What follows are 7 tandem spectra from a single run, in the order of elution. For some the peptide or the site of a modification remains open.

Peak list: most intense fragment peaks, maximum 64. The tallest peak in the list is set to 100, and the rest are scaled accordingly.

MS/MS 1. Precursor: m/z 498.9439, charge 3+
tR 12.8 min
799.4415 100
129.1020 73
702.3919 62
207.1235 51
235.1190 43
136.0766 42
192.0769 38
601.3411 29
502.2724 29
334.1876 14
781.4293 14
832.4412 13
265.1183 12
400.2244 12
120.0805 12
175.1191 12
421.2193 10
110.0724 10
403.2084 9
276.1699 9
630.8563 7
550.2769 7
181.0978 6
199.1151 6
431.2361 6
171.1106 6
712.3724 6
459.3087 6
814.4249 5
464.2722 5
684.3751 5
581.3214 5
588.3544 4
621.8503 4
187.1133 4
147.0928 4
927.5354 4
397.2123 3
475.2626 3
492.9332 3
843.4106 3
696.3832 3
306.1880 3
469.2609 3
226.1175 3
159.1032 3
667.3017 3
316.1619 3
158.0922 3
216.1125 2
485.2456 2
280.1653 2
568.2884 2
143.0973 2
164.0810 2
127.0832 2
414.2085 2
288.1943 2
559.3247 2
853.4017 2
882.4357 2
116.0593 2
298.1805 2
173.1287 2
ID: [Delta:H(2)C(2)]-AHVSFKPTVAQQR (fairly confident, 90%)
Monoisotopic mass: 1493.8103 Da; Error: -0.3 ppm; Protein: Inter-alpha-trypsin inhibitor heavy chain H2 (ITIH2, P19823); Taxon: Homo sapiens
Fragment annotation: y7 = 799.4415, y6 = 702.3919, a2 = 207.1235, b2 = 235.1190, y5 = 601.3411, y4 = 502.2724, b3 = 334.1876, y7-H2O = 781.4293, y7++ = 400.2244, Imm-F = 120.0805, y1 = 175.1191, b4 = 421.2193, Imm-H = 110.0724, b4-H2O = 403.2084, FK internal = 276.1699, y11++ = 630.8563, b5-H2O = 550.2769, y3 = 431.2361, y8++ = 464.2722, y6-H2O = 684.3751, y10++ = 581.3214, y11-H2O++ = 621.8503, y8 = 927.5354, b6 = 696.3832, y1-NH3 = 158.0922, y4-NH3 = 485.2456, b5 = 568.2884, y3-NH3 = 414.2085

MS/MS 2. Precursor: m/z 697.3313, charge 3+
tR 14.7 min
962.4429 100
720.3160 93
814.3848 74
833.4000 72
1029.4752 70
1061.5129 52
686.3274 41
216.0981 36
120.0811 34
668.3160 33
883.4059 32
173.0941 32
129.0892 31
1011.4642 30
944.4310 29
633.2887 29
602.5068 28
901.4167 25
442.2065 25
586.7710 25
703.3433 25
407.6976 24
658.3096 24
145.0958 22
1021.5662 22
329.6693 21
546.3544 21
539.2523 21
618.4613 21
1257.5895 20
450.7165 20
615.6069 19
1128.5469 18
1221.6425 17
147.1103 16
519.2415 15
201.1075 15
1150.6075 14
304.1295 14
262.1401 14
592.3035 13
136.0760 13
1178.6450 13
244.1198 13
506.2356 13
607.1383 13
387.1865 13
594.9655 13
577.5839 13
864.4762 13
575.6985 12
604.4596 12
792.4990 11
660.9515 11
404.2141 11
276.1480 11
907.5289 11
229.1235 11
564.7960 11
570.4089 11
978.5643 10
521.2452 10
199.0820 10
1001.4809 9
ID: [Carbamidomethyl]-IHSGSFQSQVELSNDQEK (tentative, 40%) / IH[Carbamidomethyl]SGSFQSQVELSNDQEK (doubtful, 30%)
Fragment annotation under the best match: y8 = 962.4429, y6 = 720.3160, b7 = 814.3848, y7 = 833.4000, b9 = 1029.4752, y9 = 1061.5129, b6 = 686.3274, QS internal = 216.0981, Imm-F = 120.0811, b6-H2O = 668.3160, b8-H2O = 883.4059, b9-H2O = 1011.4642, y8-H2O = 944.4310, y5 = 633.2887, b8 = 901.4167, b8-H2O++ = 442.2065, y10-NH3++ = 586.7710, b7++ = 407.6976, b5 = 539.2523, b11 = 1257.5895, b10 = 1128.5469, y1 = 147.1103, y4 = 519.2415, b9-H2O++ = 506.2356, y3-NH3 = 387.1865, y3 = 404.2141, b5-H2O = 521.2452, a9 = 1001.4809

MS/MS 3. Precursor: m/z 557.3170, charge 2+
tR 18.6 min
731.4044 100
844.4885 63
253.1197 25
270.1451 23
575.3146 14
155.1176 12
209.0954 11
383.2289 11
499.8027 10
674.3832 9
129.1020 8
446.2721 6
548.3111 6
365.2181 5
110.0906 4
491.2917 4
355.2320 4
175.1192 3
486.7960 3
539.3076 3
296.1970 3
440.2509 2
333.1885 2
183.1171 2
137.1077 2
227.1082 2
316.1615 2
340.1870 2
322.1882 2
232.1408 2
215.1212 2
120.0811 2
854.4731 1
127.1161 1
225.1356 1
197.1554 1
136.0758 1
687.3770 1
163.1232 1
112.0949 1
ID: [Delta:H(2)C(2)]-DKIGVELTGR (fairly confident, 85%)
Monoisotopic mass: 1112.6190 Da; Error: +0.4 ppm; Protein: Apolipoprotein B-100 (APOB, P04114); Taxon: Homo sapiens
Fragment annotation: y7 = 731.4044, y8 = 844.4885, b2-NH3 = 253.1197, b2 = 270.1451, y5 = 575.3146, b3 = 383.2289, y6 = 674.3832, y4 = 446.2721, prec-H2O++ = 548.3111, b3-H2O = 365.2181, a3 = 355.2320, y1 = 175.1192, y9++ = 486.7960, b4 = 440.2509, y3 = 333.1885, y3-NH3 = 316.1615, y2 = 232.1408

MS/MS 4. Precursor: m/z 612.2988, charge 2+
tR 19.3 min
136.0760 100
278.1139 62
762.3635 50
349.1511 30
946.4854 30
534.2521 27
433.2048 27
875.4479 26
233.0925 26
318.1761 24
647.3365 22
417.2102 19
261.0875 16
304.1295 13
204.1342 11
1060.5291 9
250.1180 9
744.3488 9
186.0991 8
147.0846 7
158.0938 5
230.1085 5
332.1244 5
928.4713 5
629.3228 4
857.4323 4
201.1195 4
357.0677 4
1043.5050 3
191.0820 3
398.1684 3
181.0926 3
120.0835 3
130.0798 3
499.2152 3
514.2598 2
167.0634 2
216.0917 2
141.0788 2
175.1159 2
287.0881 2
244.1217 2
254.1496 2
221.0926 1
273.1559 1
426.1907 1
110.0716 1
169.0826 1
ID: YNALDLTN[Deamidated]NGK (leaning, 80%) / YNALDLTNN[Deamidated]GK (doubtful, 15%)
Protein: Apolipoprotein B-100 (APOB, P04114); Taxon: Homo sapiens
Fragment annotation under the best match: Imm-Y = 136.0760, b2 = 278.1139, y7 = 762.3635, b3 = 349.1511, y9 = 946.4854, y5 = 534.2521, y4 = 433.2048, y8 = 875.4479, y3 = 318.1761, y6 = 647.3365, b2-NH3 = 261.0875, y2 = 204.1342, y10 = 1060.5291, a2 = 250.1180, y7-H2O = 744.3488, b3-NH3 = 332.1244, y9-H2O = 928.4713, y6-H2O = 629.3228, y8-H2O = 857.4323, y10-NH3 = 1043.5050

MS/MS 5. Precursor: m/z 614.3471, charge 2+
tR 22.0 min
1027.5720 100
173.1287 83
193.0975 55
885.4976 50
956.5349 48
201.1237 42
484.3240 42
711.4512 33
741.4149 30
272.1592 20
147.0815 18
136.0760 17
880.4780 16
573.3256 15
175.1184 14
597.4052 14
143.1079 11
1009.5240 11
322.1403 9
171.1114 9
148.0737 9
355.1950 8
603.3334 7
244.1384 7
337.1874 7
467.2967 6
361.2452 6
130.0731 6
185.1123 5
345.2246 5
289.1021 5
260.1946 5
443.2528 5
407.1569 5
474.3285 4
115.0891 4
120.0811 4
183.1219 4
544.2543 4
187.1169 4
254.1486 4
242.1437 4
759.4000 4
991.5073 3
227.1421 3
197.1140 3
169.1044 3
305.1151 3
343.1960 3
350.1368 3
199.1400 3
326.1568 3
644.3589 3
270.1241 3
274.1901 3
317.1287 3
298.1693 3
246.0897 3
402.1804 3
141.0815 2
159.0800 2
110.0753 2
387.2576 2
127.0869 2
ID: TVAAC[Propionamide]NLPIVR (fairly confident, 90%)
Monoisotopic mass: 1226.6805 Da; Error: -0.7 ppm; Protein: Protein AMBP (AMBP, P02760); Taxon: Homo sapiens
Fragment annotation: y9 = 1027.5720, a2 = 173.1287, y7 = 885.4976, y8 = 956.5349, b2 = 201.1237, y4 = 484.3240, y6 = 711.4512, b3 = 272.1592, y1 = 175.1184, y5 = 597.4052, VA internal = 171.1114, y4-NH3 = 467.2967, y7++ = 443.2528, b3-H2O = 254.1486, b4 = 343.1960, y2 = 274.1901, AAC[Propionamide] internal = 317.1287, AC[Propionamide] internal = 246.0897, C[Propionamide]NL internal = 402.1804

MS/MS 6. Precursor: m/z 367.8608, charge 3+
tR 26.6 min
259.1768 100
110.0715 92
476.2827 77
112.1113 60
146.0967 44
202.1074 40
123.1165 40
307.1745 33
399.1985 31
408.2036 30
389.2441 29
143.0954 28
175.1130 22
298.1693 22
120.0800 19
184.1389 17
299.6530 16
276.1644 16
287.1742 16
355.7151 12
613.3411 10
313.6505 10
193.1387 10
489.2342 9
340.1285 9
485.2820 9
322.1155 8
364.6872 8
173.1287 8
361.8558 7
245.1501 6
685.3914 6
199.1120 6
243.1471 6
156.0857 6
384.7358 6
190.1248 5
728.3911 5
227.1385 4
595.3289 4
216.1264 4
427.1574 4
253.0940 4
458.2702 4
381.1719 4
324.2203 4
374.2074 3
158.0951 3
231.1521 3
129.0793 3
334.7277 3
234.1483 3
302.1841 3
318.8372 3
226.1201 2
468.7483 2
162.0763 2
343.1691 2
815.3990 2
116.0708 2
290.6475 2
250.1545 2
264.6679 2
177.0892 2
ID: [Delta:H(2)C(2)]-FISDHSITR (leaning, 80%)
Fragment annotation: a2 = 259.1768, Imm-H = 110.0715, y4 = 476.2827, a1 = 146.0967, y5++ = 307.1745, y7-H2O++ = 399.1985, y7++ = 408.2036, y5-H2O++ = 298.1693, Imm-F = 120.0800, y2 = 276.1644, b2 = 287.1742, y5 = 613.3411, b5++ = 313.6505, b4 = 489.2342, y6++ = 364.6872, prec-H2O+++ = 361.8558, y5-H2O = 595.3289, SDHS internal = 427.1574, DH internal = 253.0940, y4-H2O = 458.2702, b3 = 374.2074, y7 = 815.3990

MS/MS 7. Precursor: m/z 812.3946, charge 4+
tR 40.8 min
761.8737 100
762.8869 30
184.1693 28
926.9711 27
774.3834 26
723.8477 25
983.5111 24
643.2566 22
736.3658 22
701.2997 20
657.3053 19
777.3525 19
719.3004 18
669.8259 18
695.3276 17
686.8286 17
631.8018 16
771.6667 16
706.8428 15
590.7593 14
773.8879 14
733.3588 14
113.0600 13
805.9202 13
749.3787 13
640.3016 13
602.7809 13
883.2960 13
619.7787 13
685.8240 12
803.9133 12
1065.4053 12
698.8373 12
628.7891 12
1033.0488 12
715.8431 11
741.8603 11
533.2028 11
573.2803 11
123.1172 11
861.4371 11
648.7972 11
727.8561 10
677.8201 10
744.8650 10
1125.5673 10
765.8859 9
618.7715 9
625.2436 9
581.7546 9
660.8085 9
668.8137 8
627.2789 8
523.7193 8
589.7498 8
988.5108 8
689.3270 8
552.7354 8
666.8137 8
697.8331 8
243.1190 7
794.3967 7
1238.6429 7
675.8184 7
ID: M[Oxidation]PC[Carbamidomethyl]AEDYLSVVLNQLC[Carbamidomethyl]VLHEK[Carbamidomethyl]TPVSDR (doubtful, 25%) / M[Oxidation]PC[Carbamidomethyl]AEDYLSVVLNQLC[Carbamidomethyl]VLHE[Carbamidomethyl]KTPVSDR (doubtful, 5%)
Fragment annotation under the best match: y15++ = 926.9711, y16++ = 983.5111, y13++ = 805.9202, y12++ = 749.3787, b7 = 883.2960, b9-H2O = 1065.4053, y17++ = 1033.0488, y14-NH3++ = 861.4371, y9 = 1125.5673, y8 = 988.5108, y10 = 1238.6429

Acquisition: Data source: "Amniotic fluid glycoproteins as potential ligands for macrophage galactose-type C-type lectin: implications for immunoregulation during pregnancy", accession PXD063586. Sample origin: Homo sapiens. The study tests whether human amniotic fluid glycoproteins bind the macrophage galactose-type C-type lectin (MGL, CLEC10A), a possible immunoregulatory route during pregnancy. Amniotic fluid proteins were isolated by MGL pull-down and by the GalNAc-binding lectins WFL and VVL, and identified by LC-MS/MS. MGL-isolated proteins were also separated by gel into fractions. Sample details: material: amniotic fluid. Protease for the digest: trypsin. What were the spectra measured on? Orbitrap Exploris 480.